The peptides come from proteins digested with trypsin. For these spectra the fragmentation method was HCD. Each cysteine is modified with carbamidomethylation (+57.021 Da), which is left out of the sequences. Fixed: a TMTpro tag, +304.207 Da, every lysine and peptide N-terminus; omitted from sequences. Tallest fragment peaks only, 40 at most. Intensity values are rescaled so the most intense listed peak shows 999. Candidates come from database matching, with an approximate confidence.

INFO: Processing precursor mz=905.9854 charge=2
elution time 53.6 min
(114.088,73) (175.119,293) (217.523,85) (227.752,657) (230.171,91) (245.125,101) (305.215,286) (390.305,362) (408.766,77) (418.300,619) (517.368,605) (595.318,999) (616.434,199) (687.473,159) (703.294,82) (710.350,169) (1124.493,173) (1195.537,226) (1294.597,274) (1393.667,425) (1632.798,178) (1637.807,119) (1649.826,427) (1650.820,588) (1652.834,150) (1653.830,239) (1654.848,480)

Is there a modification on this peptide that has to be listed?
None to report.

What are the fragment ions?
y1+ at 175.119 | y2-NH3+ at 245.125 | tag ion at 305.215 | a1+ at 390.305 | b1+ at 418.300 | b2+ at 517.368 | y5+ at 595.318 | b3+ at 616.434 | b4+ at 687.473 | y6+ at 710.350 | y10+ at 1124.493 | y11+ at 1195.537 | y12+ at 1294.597 | y13+ at 1393.667

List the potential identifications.
IVVAGNNEDVSFSR [0.99]

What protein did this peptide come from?
Mitochondrial fission factor (MFF, Q9GZY8), residues 83 to 96.

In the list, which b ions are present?
b1, b2, b3 and b4.